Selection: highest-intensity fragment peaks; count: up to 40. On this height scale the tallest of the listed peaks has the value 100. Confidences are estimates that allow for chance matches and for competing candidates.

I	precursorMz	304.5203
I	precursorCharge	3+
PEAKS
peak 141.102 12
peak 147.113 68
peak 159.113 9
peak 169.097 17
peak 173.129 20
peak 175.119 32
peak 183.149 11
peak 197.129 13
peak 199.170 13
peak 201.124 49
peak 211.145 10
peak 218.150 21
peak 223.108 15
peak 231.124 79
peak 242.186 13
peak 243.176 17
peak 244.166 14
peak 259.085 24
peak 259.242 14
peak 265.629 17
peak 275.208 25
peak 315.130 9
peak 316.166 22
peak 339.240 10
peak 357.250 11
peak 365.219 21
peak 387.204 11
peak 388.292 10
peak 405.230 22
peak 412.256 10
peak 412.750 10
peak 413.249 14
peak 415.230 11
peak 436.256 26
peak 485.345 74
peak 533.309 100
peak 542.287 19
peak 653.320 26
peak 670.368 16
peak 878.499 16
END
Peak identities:
ion	m/z
y1+ +K	147.113
y2+ +A	218.150
y3+ +F	365.219
y4+ +A	436.256
y5+ +P	533.309
y6+ +H	670.368
b2+ +LK	242.186
y2-NH3+	201.124
PAF internal	316.166
PAFA internal	387.204
Top candidate: LKHPAFAK (prob. 0.99)
Molecular formula: C44H70N12O9 | Calculated mass: 910.5389 Da | Cleavages seen: 6 of 7 | Stretches of unproven order: L1-K2

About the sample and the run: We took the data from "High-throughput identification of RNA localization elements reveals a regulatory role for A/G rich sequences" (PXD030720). Source species: Mus musculus. Digestion was done with trypsin. What were the spectra measured on? Q Exactive HF. Note that fragments of known charge are reported as if singly charged.